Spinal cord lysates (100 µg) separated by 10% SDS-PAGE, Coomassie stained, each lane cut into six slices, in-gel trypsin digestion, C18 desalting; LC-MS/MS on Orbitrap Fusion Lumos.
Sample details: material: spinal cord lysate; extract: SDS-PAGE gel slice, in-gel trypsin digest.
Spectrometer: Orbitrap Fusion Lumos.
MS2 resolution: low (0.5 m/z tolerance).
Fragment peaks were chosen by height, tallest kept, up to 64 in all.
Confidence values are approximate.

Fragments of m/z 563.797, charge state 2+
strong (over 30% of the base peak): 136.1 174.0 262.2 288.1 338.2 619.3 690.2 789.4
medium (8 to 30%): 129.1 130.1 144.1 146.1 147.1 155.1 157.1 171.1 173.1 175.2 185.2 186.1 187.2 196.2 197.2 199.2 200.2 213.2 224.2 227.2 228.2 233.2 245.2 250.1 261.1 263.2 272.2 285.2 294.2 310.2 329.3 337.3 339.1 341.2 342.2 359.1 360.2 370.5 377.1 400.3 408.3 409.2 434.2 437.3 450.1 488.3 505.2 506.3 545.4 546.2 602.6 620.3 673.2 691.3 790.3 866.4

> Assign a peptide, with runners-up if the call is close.
1. [-17.0265]-QLIVANAGDSR	0.99

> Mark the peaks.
[(175.2, "y1 +R"), (262.2, "y2 +S"), (377.1, "y3 +D"), (434.2, "y4 +G"), (505.2, "y5 +A"), (619.3, "y6 +N"), (690.2, "y7 +A"), (789.4, "y8 +V"), (338.2, "b3 +[-17.0265]-QLI"), (437.3, "b4 +V"), (157.1, "y1-H2O"), (245.2, "y2-NH3"), (310.2, "a3"), (409.2, "a4"), (506.3, "y5 isotope"), (620.3, "y6 isotope"), (691.3, "y7 isotope"), (790.3, "y8 isotope")]

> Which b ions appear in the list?
b3 and b4.

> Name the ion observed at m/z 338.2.
The annotation at m/z 338.2 is b3, which stands for the first 3 residues (QLI), charge 1+.

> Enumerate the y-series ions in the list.
y1, y2, y3, y4, y5, y6, y7 and y8.